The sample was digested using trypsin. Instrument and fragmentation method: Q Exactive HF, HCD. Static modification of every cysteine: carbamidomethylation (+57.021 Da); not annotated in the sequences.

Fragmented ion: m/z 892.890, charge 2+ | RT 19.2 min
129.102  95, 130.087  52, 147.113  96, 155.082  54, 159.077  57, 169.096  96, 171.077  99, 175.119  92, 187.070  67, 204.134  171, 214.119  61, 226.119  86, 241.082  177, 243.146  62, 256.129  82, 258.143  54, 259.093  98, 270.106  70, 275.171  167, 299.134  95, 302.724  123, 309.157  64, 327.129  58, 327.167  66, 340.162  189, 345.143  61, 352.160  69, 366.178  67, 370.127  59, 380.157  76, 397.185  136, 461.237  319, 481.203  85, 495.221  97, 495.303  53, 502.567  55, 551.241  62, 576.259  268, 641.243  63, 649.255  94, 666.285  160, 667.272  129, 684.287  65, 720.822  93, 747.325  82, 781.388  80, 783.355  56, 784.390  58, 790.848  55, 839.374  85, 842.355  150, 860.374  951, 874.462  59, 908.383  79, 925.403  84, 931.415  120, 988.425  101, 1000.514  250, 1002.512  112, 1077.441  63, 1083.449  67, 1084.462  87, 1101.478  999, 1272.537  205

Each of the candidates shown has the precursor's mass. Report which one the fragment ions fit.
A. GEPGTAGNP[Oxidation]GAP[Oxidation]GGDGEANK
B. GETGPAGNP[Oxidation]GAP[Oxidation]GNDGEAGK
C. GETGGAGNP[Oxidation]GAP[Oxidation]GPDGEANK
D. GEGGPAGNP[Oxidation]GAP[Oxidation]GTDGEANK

The answer is GETGPAGNP[Oxidation]GAP[Oxidation]GNDGEAGK, option B.

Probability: 0.90
Annotated peaks:
129.102,y1-H2O
130.087,y1-NH3
147.113,y1
155.082,int. GP
159.077,a2
169.096,int. PA
171.077,int. P[Oxidation]G
187.070,b2
204.134,y2
226.119,int. GPA
256.129,int. TGP
258.143,y3-NH3
270.106,b3-H2O
275.171,y3
299.134,int. GAP[Oxidation]G
327.129,b4-H2O
327.167,int. TGPA
340.162,int. PAGN
345.143,b4
461.237,y5
495.221,b6-H2O
551.241,y12(2+)
576.259,y6
666.285,b8-H2O
667.272,b8-NH3
684.287,b8
720.822,y16(2+)
747.325,y8
790.848,y18-H2O(2+)
842.355,y9-H2O
860.374,y9
908.383,b11-NH3
925.403,b11
931.415,y10
988.425,y11
1077.441,b13-H2O
1083.449,y12-H2O
1084.462,y12-NH3
1101.478,y12
1272.537,y14